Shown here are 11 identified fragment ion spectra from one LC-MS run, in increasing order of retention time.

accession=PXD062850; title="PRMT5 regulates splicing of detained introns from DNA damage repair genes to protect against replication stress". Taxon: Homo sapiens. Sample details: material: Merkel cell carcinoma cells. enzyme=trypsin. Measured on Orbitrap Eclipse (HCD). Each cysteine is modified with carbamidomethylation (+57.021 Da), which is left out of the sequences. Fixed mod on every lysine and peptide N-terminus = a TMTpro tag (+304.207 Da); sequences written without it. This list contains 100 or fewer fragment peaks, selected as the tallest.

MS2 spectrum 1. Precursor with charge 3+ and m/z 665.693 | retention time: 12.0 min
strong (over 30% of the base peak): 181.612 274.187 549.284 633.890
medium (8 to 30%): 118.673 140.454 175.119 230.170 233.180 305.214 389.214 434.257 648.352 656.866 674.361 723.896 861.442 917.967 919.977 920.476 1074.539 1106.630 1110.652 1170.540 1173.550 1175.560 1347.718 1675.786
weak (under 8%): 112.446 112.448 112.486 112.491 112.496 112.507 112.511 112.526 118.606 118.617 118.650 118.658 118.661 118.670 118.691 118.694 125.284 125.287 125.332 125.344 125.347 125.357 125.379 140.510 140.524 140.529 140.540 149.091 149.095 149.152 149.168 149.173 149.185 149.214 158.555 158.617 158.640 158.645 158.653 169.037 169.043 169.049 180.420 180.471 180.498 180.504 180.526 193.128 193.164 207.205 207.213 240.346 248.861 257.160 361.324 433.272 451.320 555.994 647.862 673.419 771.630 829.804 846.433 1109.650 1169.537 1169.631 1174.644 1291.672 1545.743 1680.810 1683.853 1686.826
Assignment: EDVPEQGKDDVR
Chance of being right: 0.99
Runners-up: -
Interpreted peaks:
  274.187 y2
  549.284 b2
  175.119 y1
  648.352 b3
  1347.718 y9
  305.214 cleaved tag
  389.214 y3
  723.896 y10++
  674.361 y9++
  434.257 b1
  861.442 b10++
  257.160 y2-NH3

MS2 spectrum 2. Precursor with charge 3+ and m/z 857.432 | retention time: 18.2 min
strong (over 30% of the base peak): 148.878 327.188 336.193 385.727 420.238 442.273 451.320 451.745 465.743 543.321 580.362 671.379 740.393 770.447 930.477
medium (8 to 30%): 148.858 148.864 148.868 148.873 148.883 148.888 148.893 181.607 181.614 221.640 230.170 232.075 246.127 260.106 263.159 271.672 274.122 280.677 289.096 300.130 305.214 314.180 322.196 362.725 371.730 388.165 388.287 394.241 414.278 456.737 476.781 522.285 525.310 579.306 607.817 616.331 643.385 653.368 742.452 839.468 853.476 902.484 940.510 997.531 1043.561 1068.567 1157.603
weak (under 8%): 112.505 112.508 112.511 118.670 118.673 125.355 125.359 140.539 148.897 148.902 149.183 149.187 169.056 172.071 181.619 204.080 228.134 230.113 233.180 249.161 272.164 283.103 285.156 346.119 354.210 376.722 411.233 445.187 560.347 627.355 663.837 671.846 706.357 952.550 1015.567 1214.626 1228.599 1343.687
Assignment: HTQVCINGQCAGSICEK
Chance of being right: 0.99
Runners-up: -
Interpreted peaks:
  336.193 b3++
  740.393 y3
  451.320 y1
  465.743 b5++
  385.727 b4++
  327.188 b3-H2O++
  671.379 b3
  770.447 b4
  442.273 b1
  580.362 y2
  543.321 b2
  930.477 b5
  997.531 y6
  414.278 a1
  305.214 cleaved tag
  246.127 int. CI-CO
  607.817 b8++
  274.122 int. CI
  522.285 b6++
  742.452 a4
  853.476 y4
  579.306 b7++
  525.310 b2-H2O
  940.510 y5
  643.385 a3
  1157.603 b7
  260.106 int. VC
  456.737 b5-H2O++
  232.075 int. CA
  289.096 int. QC
  388.165 int. QVC
  263.159 b2-H2O++
  221.640 b1++
  902.484 a5
  1043.561 b6
  1068.567 y7
  653.368 b3-H2O
  300.130 int. NGQ
  1015.567 a6
  272.164 b2++
  376.722 b4-H2O++
  204.080 int. CA-CO
  671.846 b9++
  228.134 int. QV
  1214.626 b8
  1228.599 y8
  172.071 int. NG
  230.113 int. TQ
  285.156 int. ING
  445.187 int. CING
  346.119 int. GQC

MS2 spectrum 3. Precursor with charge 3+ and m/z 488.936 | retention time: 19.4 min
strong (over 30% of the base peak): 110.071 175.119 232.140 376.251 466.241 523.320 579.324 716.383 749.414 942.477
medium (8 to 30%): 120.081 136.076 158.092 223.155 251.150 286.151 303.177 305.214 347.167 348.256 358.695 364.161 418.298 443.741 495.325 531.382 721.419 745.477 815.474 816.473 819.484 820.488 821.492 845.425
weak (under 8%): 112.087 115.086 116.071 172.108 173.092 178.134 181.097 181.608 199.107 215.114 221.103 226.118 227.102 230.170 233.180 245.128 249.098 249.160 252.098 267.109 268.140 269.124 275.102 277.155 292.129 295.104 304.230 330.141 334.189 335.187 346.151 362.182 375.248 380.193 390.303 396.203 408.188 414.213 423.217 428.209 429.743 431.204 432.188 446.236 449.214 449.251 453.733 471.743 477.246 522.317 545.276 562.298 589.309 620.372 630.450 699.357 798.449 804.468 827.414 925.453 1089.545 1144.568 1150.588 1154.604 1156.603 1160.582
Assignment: AFPEHLYQR
Chance of being right: 0.99
Runners-up: -
Interpreted peaks:
  523.320 b2
  376.251 b1
  579.324 y4
  110.071 immonium H
  466.241 y3
  716.383 y5
  749.414 b4
  175.119 y1
  942.477 y7
  120.081 immonium F
  358.695 y5++
  495.325 a2
  348.256 a1
  845.425 y6
  251.150 int. HL
  223.155 int. HL-CO
  305.214 cleaved tag
  286.151 y2-NH3
  443.741 b5++
  721.419 a4
  158.092 y1-NH3
  303.177 y2
  364.161 int. PEH
  136.076 immonium Y
  1089.545 y8
  449.214 y3-NH3
  267.109 int. EH
  292.129 int. YQ
  827.414 y6-H2O
  249.098 int. EH-H2O
  471.743 y7++
  227.102 int. PE
  249.160 int. LY-CO
  699.357 y5-NH3
  199.107 int. PE-CO
  380.193 int. EHL
  414.213 y6-H2O++
  562.298 y4-NH3
  362.182 int. EHL-H2O
  477.246 int. PEHL
  277.155 int. LY
  346.151 int. PEH-H2O
  112.087 immonium R-NH3
  925.453 y7-NH3
  545.276 y8++
  620.372 b3
  245.128 int. FP
  423.217 y6++

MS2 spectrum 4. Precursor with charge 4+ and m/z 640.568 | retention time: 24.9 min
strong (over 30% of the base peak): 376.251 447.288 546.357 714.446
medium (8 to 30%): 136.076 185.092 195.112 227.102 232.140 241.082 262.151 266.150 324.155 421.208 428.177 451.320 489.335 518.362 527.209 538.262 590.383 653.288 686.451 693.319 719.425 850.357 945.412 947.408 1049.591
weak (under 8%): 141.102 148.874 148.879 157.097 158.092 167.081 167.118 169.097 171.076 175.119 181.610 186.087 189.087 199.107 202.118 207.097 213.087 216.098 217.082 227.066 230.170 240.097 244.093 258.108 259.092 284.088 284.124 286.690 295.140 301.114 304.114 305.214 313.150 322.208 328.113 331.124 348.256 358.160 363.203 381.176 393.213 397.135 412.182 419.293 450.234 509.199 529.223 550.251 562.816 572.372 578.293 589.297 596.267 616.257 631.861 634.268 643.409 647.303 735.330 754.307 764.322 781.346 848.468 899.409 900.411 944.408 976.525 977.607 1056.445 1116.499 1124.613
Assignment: AAVPAPPPEPEGQDPPAPSQDTS
Chance of being right: 0.90
Runners-up: -
Interpreted peaks:
  546.357 b3
  447.288 b2
  714.446 b5
  376.251 b1
  421.208 int. PPPE
  428.177 int. PSQD
  527.209 int. PEGQD
  324.155 int. PPE
  266.150 int. PAP
  518.362 a3
  686.451 a5
  647.303 int. PPPEPE
  305.214 cleaved tag
  348.256 a1
  634.268 y6
  189.087 y2-H2O
  207.097 y2
  295.140 int. PSQ-H2O
  313.150 int. PSQ
  412.182 int. PEGQ
  550.251 int. PPEPE
  900.411 y9 iso1
  899.409 y9
  643.409 b4
  616.257 y6-H2O
  331.124 int. SQD
  419.293 a2
  284.124 int. PEG
  450.234 int. PPAPS
  589.297 int. PAPPPE
  578.293 int. PPAPSQ
  301.114 int. GQD
  363.203 int. PAPP
  596.267 int. PAPSQD
  381.176 int. DPPA
  529.223 int. PSQDT
  304.114 y3-H2O

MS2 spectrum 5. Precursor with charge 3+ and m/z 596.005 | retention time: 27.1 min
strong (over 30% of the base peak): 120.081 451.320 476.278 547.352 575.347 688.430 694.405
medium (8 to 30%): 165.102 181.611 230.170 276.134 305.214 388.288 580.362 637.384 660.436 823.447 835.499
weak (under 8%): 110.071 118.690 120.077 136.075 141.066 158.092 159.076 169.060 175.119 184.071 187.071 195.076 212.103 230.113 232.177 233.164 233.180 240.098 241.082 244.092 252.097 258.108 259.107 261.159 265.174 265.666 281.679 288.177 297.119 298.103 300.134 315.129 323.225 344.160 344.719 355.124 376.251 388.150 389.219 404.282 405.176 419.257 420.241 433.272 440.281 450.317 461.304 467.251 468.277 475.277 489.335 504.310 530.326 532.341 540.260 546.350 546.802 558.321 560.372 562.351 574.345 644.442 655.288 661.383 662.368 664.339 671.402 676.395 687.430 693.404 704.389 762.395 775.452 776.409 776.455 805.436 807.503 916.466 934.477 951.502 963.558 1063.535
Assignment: NGVIFQEGGEK
Chance of being right: 0.99
Runners-up: -
Interpreted peaks:
  575.347 b3
  688.430 b4
  120.081 immonium F
  451.320 y1
  476.278 b2
  694.405 y4
  547.352 a3
  276.134 int. FQ
  835.499 b5
  823.447 y5
  637.384 y3
  305.214 cleaved tag
  580.362 y2
  660.436 a4
  258.108 int. QE
  562.351 y2-H2O
  805.436 y5-H2O
  281.679 y2-H2O++
  419.257 b1
  187.071 int. EG
  233.164 int. IF-CO
  934.477 y6-NH3
  467.251 y6-H2O++
  240.098 int. QE-H2O
  807.503 a5
  558.321 b3-NH3
  244.092 int. EGG
  261.159 int. IF
  230.113 int. QE-CO
  405.176 int. FQE
  963.558 b6
  671.402 b4-NH3
  169.060 int. EG-H2O
  676.395 y4-H2O
  159.076 int. EG-CO
  951.502 y6
  389.219 int. IFQ
  315.129 int. QEG
  297.119 int. QEG-H2O
Apparently also in the isolation window: VGAEDADGIDMAYR/3 at m/z 596.29, with y1 175.119, b2 461.304, b3 532.341, y4 540.260, y5 655.288, b4 661.383, b5 776.409

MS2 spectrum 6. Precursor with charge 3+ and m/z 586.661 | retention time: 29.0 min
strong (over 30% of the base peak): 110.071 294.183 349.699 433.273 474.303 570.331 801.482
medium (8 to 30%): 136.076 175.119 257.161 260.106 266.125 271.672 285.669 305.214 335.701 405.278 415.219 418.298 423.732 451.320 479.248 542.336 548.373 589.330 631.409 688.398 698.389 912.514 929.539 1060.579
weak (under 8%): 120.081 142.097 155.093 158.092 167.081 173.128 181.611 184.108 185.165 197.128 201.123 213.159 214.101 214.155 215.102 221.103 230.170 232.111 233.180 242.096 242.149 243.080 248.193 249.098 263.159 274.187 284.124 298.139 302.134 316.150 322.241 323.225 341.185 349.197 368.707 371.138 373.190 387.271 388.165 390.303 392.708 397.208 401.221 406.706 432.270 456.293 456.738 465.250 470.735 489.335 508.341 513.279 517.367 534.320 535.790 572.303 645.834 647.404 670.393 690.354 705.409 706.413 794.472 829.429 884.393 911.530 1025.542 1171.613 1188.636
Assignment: QHQMQLVDSIVR
Chance of being right: 0.99
Runners-up: -
Interpreted peaks:
  349.699 b3++
  433.273 b1
  474.303 y4
  570.331 b2
  110.071 immonium H
  801.482 y7
  688.398 y6
  175.119 y1
  415.219 b4++
  1060.579 y9
  285.669 b2++
  589.330 y5
  929.539 y8
  479.248 b5++
  335.701 y6-H2O++
  542.336 a2
  405.278 a1
  912.514 y8-NH3
  305.214 cleaved tag
  257.161 y2-NH3
  698.389 b3
  260.106 int. QM
  266.125 int. HQ
  470.735 b5-NH3++
  1171.613 y10-NH3
  341.185 b3-NH3++
  1188.636 y10
  274.187 y2
  911.530 y8-H2O
  373.190 int. MQL
  298.139 int. DSI-H2O
  535.790 b6++
  158.092 y1-NH3
  406.706 b4-NH3++
  387.271 y3
  829.429 b4
  302.134 int. VDS
  214.155 int. QL-CO
  388.165 int. QMQ
  316.150 int. DSI
  284.124 int. VDS-H2O
  201.123 int. SI
  572.303 y5-NH3
  232.111 int. QM-CO
  670.393 a3
  456.293 y4-H2O
  185.165 int. LV-CO
  215.102 int. VD
  213.159 int. LV
  242.149 int. QL
  173.128 int. SI-CO

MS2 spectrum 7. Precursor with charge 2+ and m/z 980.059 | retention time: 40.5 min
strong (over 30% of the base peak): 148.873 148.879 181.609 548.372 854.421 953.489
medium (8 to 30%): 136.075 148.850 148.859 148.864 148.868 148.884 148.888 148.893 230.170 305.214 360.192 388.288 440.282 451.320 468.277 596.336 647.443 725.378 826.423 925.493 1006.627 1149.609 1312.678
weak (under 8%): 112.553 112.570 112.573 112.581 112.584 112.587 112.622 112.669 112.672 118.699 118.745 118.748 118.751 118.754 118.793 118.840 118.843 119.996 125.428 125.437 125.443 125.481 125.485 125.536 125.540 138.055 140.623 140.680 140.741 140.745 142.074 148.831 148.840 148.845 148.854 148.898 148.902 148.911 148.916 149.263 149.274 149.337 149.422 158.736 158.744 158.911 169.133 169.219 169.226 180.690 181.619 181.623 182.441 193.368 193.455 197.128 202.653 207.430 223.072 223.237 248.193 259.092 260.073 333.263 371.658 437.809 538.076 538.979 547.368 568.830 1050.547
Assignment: YQEEVPVYVPK
Chance of being right: 0.99
Runners-up: -
Interpreted peaks:
  548.372 y2
  854.421 b4
  953.489 b5
  725.378 b3
  468.277 b1
  305.214 cleaved tag
  360.192 int. PVY
  826.423 a4
  451.320 y1
  440.282 a1
  596.336 b2
  1006.627 y6
  925.493 a5
  647.443 y3
  1312.678 b8
  1149.609 b7
  136.075 immonium Y
  1050.547 b6

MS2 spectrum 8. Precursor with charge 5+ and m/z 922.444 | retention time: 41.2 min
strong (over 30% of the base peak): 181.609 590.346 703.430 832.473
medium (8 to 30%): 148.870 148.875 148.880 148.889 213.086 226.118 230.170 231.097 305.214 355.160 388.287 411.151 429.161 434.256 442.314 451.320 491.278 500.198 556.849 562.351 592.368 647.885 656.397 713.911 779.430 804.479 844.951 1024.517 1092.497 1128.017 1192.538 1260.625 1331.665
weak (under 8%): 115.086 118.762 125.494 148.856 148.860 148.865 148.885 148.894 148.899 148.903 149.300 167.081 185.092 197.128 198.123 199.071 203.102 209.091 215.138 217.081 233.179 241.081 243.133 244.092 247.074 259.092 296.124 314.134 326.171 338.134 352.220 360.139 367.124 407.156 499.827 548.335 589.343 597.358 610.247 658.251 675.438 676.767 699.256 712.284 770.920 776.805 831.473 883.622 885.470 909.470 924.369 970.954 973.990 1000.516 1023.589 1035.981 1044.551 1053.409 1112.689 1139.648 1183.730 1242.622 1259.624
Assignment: EGVIEPDTDAPQEM[Oxidation]GDENAEITEEMMDQANDKK
Chance of being right: 0.99
Runners-up: -
Interpreted peaks:
  832.473 b5
  590.346 b3
  703.430 b4
  491.278 b2
  1331.665 b10
  562.351 a3
  429.161 int. PDTD
  1260.625 b9
  592.368 y5++
  213.086 int. PD
  451.320 y1
  713.911 y7++
  434.256 b1
  355.160 int. PQE
  656.397 y6++
  779.430 y8++
  226.118 int. PQ
  231.097 int. TE
  442.314 y2++
  556.849 y4++
  305.214 cleaved tag
  844.951 y9++
  647.885 y6-NH3++
  1024.517 y12++
  500.198 int. PDTDA
  804.479 a5
  185.092 int. PD-CO
  314.134 int. PDT
  1044.551 b7
  883.622 y2
  197.128 int. IT-H2O
  499.827 y3++
  203.102 int. TE-CO
  259.092 int. EE
  360.139 int. TEE
  1183.730 y5
  973.990 y11++
  241.081 int. EE-H2O
  296.124 int. PDT-H2O
  215.138 int. IT
  909.470 y10++
  243.133 int. IE
  1242.622 b9-H2O
  198.123 int. PQ-CO
  199.071 int. DT-H2O
  217.081 int. DT
  247.074 int. MD
  548.335 y4-NH3++
  675.438 a4
  244.092 int. EN
  1112.689 y4
  770.920 y8-NH3++

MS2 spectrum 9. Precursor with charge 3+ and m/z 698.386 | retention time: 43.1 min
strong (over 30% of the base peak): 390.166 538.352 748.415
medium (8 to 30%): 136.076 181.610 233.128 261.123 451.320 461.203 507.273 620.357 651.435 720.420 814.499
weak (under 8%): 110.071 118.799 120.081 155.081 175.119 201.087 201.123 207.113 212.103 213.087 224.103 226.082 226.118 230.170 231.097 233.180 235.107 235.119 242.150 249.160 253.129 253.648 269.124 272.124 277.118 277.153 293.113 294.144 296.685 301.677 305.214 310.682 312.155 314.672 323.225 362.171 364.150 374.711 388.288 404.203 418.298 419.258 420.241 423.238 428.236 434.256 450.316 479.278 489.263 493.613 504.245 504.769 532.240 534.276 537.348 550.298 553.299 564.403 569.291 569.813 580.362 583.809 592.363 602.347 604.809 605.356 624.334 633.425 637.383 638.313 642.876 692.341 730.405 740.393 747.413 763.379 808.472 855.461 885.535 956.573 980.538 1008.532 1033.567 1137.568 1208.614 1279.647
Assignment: DSLQPYEAAYLSK
Chance of being right: 0.99
Runners-up: -
Interpreted peaks:
  748.415 b4
  538.352 y2
  390.166 int. PYE
  451.320 y1
  233.128 int. PY-CO
  620.357 b3
  261.123 int. PY
  651.435 y3
  136.076 immonium Y
  507.273 b2
  461.203 int. PYEA
  814.499 y4
  720.420 a4
  305.214 cleaved tag
  420.241 b1
  592.363 a3
  249.160 int. YL-CO
  1008.532 b6
  293.113 int. YE
  532.240 int. PYEAA
  602.347 b3-H2O
  1279.647 b9
  885.535 y5
  364.150 int. YEA
  207.113 int. AY-CO
  1137.568 b7
  489.263 b2-H2O
  956.573 y6
  235.107 int. AY
  201.087 int. EA
  242.150 int. LQ
  479.278 a2
  980.538 a6
  272.124 int. EAA
  730.405 b4-H2O
  201.123 int. SL
  633.425 y3-H2O
  277.153 int. YL
  1208.614 b8
  226.118 int. QP

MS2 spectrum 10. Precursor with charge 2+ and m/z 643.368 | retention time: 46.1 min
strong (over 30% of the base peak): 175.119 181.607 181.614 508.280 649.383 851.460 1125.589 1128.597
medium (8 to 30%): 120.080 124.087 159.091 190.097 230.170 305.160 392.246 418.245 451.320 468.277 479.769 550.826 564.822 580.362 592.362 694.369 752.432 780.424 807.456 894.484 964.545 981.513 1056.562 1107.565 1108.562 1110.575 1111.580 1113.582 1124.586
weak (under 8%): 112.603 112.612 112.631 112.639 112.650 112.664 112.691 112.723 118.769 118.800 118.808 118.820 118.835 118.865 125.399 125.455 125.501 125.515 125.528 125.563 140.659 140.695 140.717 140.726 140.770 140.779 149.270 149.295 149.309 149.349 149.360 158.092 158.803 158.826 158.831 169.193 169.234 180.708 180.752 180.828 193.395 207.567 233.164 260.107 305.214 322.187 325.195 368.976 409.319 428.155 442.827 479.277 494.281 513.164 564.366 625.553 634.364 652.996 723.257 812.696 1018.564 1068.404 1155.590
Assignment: SSLGMALFR
Chance of being right: 0.99
Runners-up: -
Interpreted peaks:
  175.119 y1
  851.460 b6
  649.383 b4
  780.424 b5
  305.160 y2-NH3
  807.456 y7
  392.246 b1
  120.080 immonium F
  592.362 b3
  694.369 y6
  894.484 y8
  964.545 b7
  752.432 a5
  418.245 y3-NH3
  479.277 b2
  564.366 a3
  305.214 cleaved tag
  322.187 y2
  634.364 parent-H2O++
  260.107 int. GMA
  158.092 y1-NH3

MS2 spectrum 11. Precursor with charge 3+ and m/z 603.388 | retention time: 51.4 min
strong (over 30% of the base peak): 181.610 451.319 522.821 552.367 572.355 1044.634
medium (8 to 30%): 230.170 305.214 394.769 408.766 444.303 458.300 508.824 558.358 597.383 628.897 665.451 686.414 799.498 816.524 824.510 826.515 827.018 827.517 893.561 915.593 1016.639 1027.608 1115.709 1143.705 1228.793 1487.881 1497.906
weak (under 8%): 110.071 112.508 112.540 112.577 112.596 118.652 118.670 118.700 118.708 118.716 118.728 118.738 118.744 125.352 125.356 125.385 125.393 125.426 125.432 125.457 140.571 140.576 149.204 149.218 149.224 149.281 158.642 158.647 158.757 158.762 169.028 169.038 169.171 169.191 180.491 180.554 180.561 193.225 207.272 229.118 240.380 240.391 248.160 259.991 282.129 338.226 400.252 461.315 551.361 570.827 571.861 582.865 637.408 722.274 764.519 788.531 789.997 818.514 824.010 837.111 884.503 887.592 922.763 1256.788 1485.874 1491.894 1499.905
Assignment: REILVEVLTK
Chance of being right: 0.99
Runners-up: -
Interpreted peaks:
  522.821 b6++
  572.355 b7++
  552.367 y2
  1044.634 b6
  451.319 y1
  665.451 y3
  1143.705 b7
  686.414 b3-NH3
  1228.793 a8
  408.766 b4++
  799.498 b4-NH3
  1016.639 a6
  458.300 b5++
  628.897 b8++
  816.524 b4
  915.593 b5
  1027.608 b6-NH3
  305.214 cleaved tag
  1115.709 a7
  893.561 y5
  597.383 parent-H2O+++
  764.519 y4
  1256.788 b8
  400.252 b4-NH3++
  461.315 b1
  229.118 int. VE
  887.592 a5
  788.531 a4